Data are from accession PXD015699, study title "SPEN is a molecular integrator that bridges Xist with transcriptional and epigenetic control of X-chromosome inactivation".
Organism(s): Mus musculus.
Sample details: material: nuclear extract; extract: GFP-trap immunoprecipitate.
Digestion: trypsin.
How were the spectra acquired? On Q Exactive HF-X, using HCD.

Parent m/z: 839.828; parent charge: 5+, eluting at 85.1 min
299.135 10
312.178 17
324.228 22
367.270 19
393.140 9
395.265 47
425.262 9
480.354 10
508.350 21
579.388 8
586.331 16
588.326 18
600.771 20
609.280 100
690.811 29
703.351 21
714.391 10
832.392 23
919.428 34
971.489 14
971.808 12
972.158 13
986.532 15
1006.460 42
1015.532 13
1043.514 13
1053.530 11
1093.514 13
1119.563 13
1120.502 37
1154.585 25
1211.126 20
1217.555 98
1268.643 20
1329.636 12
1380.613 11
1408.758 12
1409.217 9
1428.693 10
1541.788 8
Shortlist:
* APILIATDVASRGLDVEDVKFVINYDYPNSSEDYIHR (0.90)
Modifications: none
Formula: C188H288N48O61
Calculated mass: 4194.0910 Da
Bond coverage: 13 of 36
Annotation: [(299.135, "int PNS"), (312.178, "y2"), (324.228, "int PIL"), (367.270, "a4"), (393.140, "int NYD"), (395.265, "b4"), (425.262, "y3"), (480.354, "a5"), (508.350, "b5"), (579.388, "b6"), (588.326, "y4"), (600.771, "y10-17(2+)"), (609.280, "y10(2+)"), (690.811, "y11(2+)"), (703.351, "y5"), (832.392, "y6"), (919.428, "y7"), (1006.460, "y8"), (1120.502, "y9"), (1217.555, "y10"), (1380.613, "y11")]